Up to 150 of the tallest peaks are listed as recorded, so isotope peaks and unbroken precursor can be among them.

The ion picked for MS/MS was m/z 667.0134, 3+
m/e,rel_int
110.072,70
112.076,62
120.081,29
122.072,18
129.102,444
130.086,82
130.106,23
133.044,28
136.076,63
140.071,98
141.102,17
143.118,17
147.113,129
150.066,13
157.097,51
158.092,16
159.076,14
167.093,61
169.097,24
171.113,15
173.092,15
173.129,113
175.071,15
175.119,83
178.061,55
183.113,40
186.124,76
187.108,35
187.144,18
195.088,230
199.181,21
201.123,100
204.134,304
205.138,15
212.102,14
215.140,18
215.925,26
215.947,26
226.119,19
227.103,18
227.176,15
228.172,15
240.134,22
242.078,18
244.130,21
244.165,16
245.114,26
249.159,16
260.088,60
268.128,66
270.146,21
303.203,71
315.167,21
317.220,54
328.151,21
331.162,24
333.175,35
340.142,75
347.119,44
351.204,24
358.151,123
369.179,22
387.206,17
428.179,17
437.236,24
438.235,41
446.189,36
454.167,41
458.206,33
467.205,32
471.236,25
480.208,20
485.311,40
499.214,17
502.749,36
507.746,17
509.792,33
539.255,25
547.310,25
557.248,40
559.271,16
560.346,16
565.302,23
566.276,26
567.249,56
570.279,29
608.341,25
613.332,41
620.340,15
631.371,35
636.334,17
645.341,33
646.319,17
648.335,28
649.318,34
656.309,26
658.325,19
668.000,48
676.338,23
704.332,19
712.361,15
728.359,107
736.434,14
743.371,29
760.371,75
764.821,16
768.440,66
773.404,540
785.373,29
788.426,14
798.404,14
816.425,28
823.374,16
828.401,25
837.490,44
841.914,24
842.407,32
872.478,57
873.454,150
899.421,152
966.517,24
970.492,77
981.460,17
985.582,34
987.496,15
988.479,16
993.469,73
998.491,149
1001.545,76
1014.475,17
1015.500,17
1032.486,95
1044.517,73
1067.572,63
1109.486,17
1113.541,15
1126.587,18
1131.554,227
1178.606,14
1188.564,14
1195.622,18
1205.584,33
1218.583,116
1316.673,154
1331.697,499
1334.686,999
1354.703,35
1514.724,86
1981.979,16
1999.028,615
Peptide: IIRDDN(deam)GNVKLDC(cam)PAIGK 99%
Molecular formula: C84H143N25O29S
Precursor mass error: -1.0 ppm
Bond coverage: 13 of 17
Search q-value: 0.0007
Protein match: Uncharacterized protein (LOC100825296, I1HKJ4)
Position in protein: 136-153
Observed mass: 1998.018 Da
Order not shown by the fragments: R3-D5, P14-A15
Peak assignments:
1999.028 → p
129.102 → y1-H2O
204.134 → y2
899.421 → b8
873.454 → y8
998.491 → b9
147.113 → y1
728.359 → b6
1514.724 → b13
130.086 → y1-NH3
970.492 → a9
186.124 → y2-H2O
1001.545 → y9
760.371 → y7
317.220 → y3
613.332 → b5
485.311 → y5
187.108 → y2-NH3
1354.703 → b12
645.341 → y6
785.373 → b7
133.044 → Imm-C(cam)
841.914 → b15^2+
437.236 → y8^2+
130.106 → y1-H2O iso1
199.181 → a2
1126.587 → b10
981.460 → b9-NH3
227.176 → b2
205.138 → y2 iso1
620.340 → b11^2+

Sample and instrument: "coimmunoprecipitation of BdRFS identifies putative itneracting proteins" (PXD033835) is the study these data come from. The sample was prepared from Brachypodium distachyon. Experimental condition: material: leaf; health: healthy; extract: co-immunoprecipitation eluate, in-gel trypsin digest. Proteins were subjected to digestion with trypsin. Instrument of acquisition: Q Exactive HF. Multiply charged fragments may be listed at their singly charged m/z, since the data were charge-deconvoluted.